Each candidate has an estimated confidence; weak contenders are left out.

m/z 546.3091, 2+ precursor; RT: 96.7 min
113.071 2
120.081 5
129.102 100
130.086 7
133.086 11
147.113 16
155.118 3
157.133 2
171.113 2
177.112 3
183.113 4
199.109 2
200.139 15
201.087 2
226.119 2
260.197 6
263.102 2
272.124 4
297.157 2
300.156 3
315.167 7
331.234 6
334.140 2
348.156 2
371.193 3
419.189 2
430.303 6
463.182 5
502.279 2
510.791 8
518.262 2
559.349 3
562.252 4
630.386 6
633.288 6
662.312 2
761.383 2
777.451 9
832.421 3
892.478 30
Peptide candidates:
  AKDFAEVAIK	secure
Modified residues: none | Theoretical neutral mass: 1090.6023 Da | Precursor error: +1.3 ppm | Share of listed intensity explained: 86% | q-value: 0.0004 | Precursor neutral mass: 1090.604 Da
Matched peaks: 147.113 y1 +K, 260.197 y2 +I, 331.234 y3 +A, 430.303 y4 +V, 559.349 y5 +E, 630.386 y6 +A, 777.451 y7 +F, 892.478 y8 +D, 510.791 y9^2 +K, 200.139 b2 +AK, 315.167 b3 +D, 662.312 b6 +FAE, 761.383 b7 +V, 832.421 b8 +A, 129.102 y1-H2O, 130.086 y1-NH3, 502.279 y9-NH3^2, 183.113 b2-NH3, 297.157 b3-H2O, 171.113 internal-VA, 201.087 internal-AE, 263.102 internal-DF, 300.156 internal-AEV, 334.140 internal-DFA, 348.156 internal-FAE, 371.193 internal-AEVA, 463.182 internal-DFAE, 120.081 imm. F

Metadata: Sample organism: Marchantia polymorpha. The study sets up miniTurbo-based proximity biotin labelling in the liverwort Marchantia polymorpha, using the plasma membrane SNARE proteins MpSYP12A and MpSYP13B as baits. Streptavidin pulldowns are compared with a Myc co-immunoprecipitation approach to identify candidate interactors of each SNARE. The proteins underwent trypsin digestion. The instrument was Q Exactive, and the fragmentation method was HCD.